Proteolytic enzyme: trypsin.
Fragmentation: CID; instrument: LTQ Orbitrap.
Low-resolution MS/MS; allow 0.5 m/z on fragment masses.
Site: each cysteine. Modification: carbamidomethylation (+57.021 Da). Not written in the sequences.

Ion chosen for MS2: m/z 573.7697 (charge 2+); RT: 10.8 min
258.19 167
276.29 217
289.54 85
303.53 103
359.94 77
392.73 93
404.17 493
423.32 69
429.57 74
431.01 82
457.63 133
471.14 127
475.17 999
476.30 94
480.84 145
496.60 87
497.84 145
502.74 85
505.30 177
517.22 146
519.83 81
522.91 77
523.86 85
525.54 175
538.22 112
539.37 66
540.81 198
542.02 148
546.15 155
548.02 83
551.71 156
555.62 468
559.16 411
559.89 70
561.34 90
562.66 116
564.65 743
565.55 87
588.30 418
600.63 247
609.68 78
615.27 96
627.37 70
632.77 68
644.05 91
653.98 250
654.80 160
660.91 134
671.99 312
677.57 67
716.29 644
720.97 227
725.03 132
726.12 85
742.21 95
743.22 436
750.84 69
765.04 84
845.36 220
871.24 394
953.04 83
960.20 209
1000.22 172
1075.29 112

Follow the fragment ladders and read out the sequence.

The precursor sits at m/z 573.7697 with charge 2+, so the neutral mass is 1145.525 Da.

The y series goes from the C-terminus, and its starting value is water plus a proton (19.018):
y? 404.17: +385.15 = unidentified residues
y? 475.17: +71.00 = A
y? 588.30: +113.13 = L/I
y? 716.29: +127.99 = K/Q
y? 845.36: +129.07 = E
y? 1075.29: +229.93 = possibly D + D, or E + T, or M + V
From the last y ion to the intact peptide (MH+): 71.24 = A

b ions read from the N-terminal end; the starting point is a proton (1.007):
b? 431.01: +430.00 = unidentified residues
b? 559.16: +128.15 = K/Q
b? 743.22: +184.06 = possibly A + L/I, or P + S
b? 871.24: +128.02 = K/Q
b? 1000.22: +128.98 = E
Difference between MH+ less water and the last b ion: 128.30 = K/Q

These steps get as far as A[gap 229.93]E(K/Q)LA(K/Q)E(K/Q), leaving the gaps open. Mass does not tell L from I, so L stands for either.

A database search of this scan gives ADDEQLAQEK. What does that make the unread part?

The gap of 229.93 is DD, calculated 230.054.
The peptide's calculated mass is 1145.520 Da.

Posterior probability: 99%
Explained peaks:
ion	m/z
y3	404.17
y7++	423.32
b4	431.01
y4	475.17
y4 isotope	476.30
y8++	480.84
y9++	538.22
b5	559.16
parent-H2O++	564.65
y5	588.30
y6	716.29
b7	743.22
y7	845.36
b8	871.24
b9	1000.22
y9	1075.29